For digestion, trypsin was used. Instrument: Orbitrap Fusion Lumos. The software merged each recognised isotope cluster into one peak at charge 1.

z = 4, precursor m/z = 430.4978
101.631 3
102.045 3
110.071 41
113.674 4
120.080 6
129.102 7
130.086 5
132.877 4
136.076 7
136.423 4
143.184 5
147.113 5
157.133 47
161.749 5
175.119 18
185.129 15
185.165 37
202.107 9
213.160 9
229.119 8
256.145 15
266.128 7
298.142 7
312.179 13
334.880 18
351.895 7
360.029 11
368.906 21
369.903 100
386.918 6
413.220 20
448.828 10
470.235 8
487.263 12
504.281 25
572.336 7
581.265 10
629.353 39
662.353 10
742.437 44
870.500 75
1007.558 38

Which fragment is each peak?
175.119 y1; 312.179 y2; 572.336 y4; 629.353 y5; 742.437 y6; 870.500 y7; 1007.558 y8; 504.281 y8^2; 213.160 b2; 185.165 a2; 157.133 LA-28 internal; 185.129 LA internal; 229.119 ID internal; 266.128 HQ internal; 110.071 immonium H; 120.080 immonium F

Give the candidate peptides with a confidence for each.
VLAIDSIHQLGFIHR - secure

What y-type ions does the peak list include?
y1, y2, y4, y5, y6, y7 and y8.